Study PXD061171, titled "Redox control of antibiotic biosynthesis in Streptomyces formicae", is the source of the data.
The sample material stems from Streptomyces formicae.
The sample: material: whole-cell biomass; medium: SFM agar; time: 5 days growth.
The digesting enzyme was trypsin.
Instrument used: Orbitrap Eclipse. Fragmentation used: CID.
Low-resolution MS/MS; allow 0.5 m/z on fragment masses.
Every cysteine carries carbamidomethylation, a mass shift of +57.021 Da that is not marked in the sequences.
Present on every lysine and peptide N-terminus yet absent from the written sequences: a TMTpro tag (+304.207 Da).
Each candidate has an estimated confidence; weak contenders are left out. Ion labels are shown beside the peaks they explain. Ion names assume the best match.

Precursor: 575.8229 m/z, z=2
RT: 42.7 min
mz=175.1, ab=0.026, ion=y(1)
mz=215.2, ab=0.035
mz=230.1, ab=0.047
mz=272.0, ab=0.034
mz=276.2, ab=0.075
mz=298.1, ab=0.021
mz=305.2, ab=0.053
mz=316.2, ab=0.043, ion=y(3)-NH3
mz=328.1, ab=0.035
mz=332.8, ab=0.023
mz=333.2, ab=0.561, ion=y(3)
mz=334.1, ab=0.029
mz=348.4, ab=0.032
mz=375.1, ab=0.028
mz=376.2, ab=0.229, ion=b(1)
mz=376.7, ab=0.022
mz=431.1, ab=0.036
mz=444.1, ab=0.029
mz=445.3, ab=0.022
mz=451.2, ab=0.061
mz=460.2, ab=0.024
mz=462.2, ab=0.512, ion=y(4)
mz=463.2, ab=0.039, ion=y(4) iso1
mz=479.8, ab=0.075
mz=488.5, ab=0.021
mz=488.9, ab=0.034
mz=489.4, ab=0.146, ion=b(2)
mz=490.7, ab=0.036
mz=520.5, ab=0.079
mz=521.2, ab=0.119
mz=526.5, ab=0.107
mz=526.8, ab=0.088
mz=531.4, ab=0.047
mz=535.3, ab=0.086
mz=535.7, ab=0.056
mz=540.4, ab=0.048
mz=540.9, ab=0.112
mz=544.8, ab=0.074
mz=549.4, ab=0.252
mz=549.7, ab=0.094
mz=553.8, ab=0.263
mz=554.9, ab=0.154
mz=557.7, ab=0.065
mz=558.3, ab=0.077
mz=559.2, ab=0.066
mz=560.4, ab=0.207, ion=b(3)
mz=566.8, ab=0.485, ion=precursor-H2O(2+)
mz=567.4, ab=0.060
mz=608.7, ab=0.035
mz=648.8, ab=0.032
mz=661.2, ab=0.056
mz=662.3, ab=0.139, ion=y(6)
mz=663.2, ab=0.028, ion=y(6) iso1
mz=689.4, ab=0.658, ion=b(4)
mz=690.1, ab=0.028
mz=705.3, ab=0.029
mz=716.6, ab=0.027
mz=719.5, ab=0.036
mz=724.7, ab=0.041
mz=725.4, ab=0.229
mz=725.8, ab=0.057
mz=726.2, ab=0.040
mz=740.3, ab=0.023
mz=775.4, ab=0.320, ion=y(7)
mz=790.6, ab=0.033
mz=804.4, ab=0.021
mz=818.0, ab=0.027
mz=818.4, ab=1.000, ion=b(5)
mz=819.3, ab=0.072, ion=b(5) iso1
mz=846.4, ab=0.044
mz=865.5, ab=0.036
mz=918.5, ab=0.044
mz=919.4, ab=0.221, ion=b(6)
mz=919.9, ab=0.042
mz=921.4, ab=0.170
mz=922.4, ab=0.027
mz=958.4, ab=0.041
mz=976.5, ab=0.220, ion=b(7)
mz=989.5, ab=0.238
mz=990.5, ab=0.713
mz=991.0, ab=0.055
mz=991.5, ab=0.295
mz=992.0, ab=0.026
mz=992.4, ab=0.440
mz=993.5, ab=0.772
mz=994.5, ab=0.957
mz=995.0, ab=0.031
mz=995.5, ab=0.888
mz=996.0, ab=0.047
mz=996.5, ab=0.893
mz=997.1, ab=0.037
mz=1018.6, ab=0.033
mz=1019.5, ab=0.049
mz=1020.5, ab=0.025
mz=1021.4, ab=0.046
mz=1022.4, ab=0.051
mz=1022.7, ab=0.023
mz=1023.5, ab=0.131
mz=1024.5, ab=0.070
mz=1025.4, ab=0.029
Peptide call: ALAEETGR
Match confidence: very strong
Molecular formula: C42[13C]7H84N12[15N]2O17
Calculated monoisotopic mass: 1149.6314 Da
Precursor mass error: -0.2 ppm
Matched intensity: 34%
Bonds covered: 7 of 7
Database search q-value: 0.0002
Order taken from the database: none